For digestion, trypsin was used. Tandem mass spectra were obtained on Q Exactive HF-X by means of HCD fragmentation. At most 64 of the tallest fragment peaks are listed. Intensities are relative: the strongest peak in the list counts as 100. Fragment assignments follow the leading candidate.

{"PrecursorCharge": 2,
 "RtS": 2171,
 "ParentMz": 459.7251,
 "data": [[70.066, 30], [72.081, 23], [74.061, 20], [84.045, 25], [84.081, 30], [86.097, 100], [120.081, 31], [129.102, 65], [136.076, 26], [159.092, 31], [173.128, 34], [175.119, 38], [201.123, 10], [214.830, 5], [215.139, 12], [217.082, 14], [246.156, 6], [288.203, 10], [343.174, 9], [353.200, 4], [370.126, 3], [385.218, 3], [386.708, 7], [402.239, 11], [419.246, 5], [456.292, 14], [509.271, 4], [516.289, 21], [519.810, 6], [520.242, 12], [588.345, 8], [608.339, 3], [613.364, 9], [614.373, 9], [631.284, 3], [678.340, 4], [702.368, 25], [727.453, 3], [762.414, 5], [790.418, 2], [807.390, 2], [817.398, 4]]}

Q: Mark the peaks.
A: a1 (74.061); immonium L/I (86.097); immonium W (159.092); y1 (175.119); b2 (217.082); y2 (288.203); y5-NH3++ (343.174); y3-NH3 (385.218); y4 (516.289); y5 (702.368); y6 (817.398)

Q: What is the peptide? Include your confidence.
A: TDWNNIR, 0.99